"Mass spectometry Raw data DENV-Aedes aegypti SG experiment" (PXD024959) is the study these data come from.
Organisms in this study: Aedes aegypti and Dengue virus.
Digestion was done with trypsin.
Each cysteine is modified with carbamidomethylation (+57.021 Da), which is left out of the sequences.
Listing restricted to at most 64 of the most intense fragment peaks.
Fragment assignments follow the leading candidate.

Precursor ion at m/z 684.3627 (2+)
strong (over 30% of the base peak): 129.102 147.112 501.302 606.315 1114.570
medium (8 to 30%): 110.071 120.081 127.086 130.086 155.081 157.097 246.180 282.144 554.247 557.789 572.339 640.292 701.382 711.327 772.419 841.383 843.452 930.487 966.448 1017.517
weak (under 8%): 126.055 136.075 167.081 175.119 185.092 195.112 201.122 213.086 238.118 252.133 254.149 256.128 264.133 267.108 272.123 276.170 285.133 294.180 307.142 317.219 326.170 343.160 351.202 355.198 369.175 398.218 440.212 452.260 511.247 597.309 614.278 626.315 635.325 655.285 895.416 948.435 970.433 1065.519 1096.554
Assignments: 147.112 y1 +K | 246.180 y2 +V | 317.219 y3 +A | 501.302 y5 +PS | 572.339 y6 +A | 701.382 y7 +E | 772.419 y8 +A | 843.452 y9 +A | 930.487 y10 +S | 1017.517 y11 +S | 1114.570 y12 +P | 557.789 y12^2 | 606.315 y13^2 +P | 157.097 b2 +VG | 254.149 b3 +P | 351.202 b4 +P | 130.086 y1-17 | 1096.554 y12-18 | 597.309 y13-18^2 | 626.315 y14-17^2 | 129.102 a2 | 127.086 GP-28 internal | 155.081 GP internal | 167.081 PS-18 internal | 185.092 PS internal | 195.112 PP internal | 238.118 APS-18 internal | 252.133 GPP internal | 256.128 APS internal | 264.133 PPS-18 internal | 272.123 PSS internal | 282.144 PPS internal | 343.160 PSSA internal | 355.198 PSAV internal | 369.175 PPSS internal | 440.212 PPSSA internal | 511.247 PPSSAA internal
Assignment: VGPPSSAAEAPSAVK
Match confidence: 0.99
Theoretical neutral mass: 1366.7092 Da | Precursor mass error: +1.2 ppm | Share of listed intensity explained: 76% | Bonds covered: 12 of 14 | Protein: AAEL005069-PA (AaeL_AAEL005069, A0A1S4F9K0) | Position in protein: 178-192 | Taxon: Aedes aegypti | Residues whose order the peaks leave open: V1-G2, P11-S12